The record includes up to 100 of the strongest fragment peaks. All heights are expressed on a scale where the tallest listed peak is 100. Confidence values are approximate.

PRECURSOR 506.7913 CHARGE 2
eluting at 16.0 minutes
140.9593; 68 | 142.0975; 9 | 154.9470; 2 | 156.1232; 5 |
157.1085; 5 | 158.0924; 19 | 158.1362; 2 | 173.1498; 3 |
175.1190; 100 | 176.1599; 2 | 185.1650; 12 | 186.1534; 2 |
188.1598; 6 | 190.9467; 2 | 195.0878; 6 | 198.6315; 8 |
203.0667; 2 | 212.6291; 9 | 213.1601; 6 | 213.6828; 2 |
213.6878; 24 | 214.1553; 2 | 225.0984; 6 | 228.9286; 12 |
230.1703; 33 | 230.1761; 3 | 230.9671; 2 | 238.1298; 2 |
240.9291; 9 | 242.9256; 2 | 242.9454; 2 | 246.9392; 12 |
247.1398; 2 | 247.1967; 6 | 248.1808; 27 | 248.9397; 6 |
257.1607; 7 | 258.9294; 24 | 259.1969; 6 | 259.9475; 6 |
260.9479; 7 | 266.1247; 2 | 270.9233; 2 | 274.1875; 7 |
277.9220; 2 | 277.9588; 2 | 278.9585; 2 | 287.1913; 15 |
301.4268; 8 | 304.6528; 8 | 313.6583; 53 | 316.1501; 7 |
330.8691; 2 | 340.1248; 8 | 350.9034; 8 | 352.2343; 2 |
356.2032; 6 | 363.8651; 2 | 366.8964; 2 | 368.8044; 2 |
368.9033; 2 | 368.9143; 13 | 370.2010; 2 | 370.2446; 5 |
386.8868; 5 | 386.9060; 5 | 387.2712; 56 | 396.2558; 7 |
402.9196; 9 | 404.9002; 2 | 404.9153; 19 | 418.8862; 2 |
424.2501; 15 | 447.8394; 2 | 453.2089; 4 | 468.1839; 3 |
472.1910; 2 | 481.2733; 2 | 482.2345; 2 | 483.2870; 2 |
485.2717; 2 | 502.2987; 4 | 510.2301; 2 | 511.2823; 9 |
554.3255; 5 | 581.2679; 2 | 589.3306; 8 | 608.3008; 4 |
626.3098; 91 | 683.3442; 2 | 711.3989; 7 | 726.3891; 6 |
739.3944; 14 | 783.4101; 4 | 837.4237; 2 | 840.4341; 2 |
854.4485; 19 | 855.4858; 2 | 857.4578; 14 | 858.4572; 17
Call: (tmt)-GHSDLVR (very strong)
Theoretical neutral mass: 1011.5664 Da
Intensity explained: 54%
Backbone bonds with an ion: 6 of 6
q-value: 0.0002
Protein: Ribosome biogenesis protein BOP1 (Bop1, P97452)
Location: 397-403
Observed mass: 1011.568 Da
Residues whose order the peaks leave open: none
Fragment annotation: y1 at 175.1190, y2 at 274.1875, y3 at 387.2712, y4 at 502.2987, y5 at 589.3306, y6 at 726.3891, b1 at 287.1913, b2 at 424.2501, b3 at 511.2823, b4 at 626.3098, b4(2+) at 313.6583, b5 at 739.3944, b5(2+) at 370.2010, y1-H2O at 157.1085, y1-NH3 at 158.0924, y2-NH3 at 257.1607, y3-NH3 at 370.2446, y4-NH3 at 485.2717, b4-H2O at 608.3008, b4-H2O(2+) at 304.6528, a1 at 259.1969, a2 at 396.2558, a3 at 483.2870, a5 at 711.3989, int(LV-CO) at 185.1650, int(SD) at 203.0667, int(LV) at 213.1601, int(HS) at 225.0984, int(SDL) at 316.1501, int(HSD) at 340.1248, int(HSDL) at 453.2089, whole tag at 230.1703

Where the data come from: Source organism: Mus musculus. The sample: run type: fraction series; material: hippocampus; time: 12 months of age; extract: RIPA-insoluble fraction (8 M urea, 2% SDS); tmt mix: wild type and N40K transgenic; fraction: 28. The digest was prepared with trypsin. Mass spectrometer: Q Exactive HF. Fragmentation method: HCD.